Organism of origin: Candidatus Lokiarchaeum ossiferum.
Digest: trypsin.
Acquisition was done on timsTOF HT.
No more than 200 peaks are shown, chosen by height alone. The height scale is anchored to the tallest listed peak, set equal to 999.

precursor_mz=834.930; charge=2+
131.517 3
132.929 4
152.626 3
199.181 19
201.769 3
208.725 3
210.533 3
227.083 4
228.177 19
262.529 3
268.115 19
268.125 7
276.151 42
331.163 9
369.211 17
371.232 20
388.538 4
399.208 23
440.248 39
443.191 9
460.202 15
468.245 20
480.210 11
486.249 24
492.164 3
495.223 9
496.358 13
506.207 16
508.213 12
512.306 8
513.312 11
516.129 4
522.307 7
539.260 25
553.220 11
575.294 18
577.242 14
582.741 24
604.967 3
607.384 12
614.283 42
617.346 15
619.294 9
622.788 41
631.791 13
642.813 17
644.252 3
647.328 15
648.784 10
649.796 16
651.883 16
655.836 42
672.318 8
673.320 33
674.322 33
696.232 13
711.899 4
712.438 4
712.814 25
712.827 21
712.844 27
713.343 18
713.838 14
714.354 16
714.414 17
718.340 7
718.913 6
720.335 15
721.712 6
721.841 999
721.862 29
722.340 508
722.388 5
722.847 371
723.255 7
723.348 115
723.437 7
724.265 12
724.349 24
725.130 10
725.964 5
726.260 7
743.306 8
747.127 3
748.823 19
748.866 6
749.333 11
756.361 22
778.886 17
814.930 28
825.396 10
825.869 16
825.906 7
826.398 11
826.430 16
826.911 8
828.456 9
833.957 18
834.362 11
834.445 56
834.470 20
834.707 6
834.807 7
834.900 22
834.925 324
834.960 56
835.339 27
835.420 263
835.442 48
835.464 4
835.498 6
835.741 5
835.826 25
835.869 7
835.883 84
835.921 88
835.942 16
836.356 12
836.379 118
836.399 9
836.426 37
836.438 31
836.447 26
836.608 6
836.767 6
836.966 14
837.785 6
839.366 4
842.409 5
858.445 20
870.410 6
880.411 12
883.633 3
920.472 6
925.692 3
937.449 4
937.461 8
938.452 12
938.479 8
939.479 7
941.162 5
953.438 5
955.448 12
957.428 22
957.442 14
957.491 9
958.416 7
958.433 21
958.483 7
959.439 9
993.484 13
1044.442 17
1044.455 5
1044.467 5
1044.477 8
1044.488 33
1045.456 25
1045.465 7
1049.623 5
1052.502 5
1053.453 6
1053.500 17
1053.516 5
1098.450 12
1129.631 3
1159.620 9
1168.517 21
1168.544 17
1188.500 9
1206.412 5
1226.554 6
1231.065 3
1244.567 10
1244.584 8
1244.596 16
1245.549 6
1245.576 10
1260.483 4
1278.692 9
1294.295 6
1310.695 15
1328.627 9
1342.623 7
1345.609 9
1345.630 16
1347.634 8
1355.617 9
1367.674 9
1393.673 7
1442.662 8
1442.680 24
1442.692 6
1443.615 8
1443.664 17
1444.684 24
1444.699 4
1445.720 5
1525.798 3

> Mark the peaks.
- y(2) +EK, 276.151
- y(4) +DD, 506.207
- y(5) +I, 619.294
- y(6) +H, 756.361
- y(7) +N, 870.410
- y(8) +S, 957.428
- y(9) +S, 1044.442
- y(11) +SL, 1244.567
- y(11)++, 622.788
- y(12) +T, 1345.630
- y(12)++, 673.320
- y(13) +P, 1442.680
- y(13)++, 721.841
- b(5), 512.306
- b(12), 1278.692
- b(13) +D, 1393.673
- y(11)-H2O, 1226.554
- y(11)-NH3++, 614.283
- y(13)-H2O++, 712.844
- b(6)-H2O, 607.384
- a(2), 199.181
- precursor-NH3++, 826.398
- precursor++, 834.925
- y(13)-H2O++ isotope, 713.343
- y(13)++ isotope, 722.340
- y(13)++ 2nd isotope, 722.847
- y(13)++ 3rd isotope, 723.348
- precursor++ isotope, 835.420

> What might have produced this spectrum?
* IIPTSLSSNHIDDEK - near certain, 99%

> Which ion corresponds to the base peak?
m/z 721.841, ion y(13)++, the last 13 residues (PTSLSSNHIDDEK), charge 2+.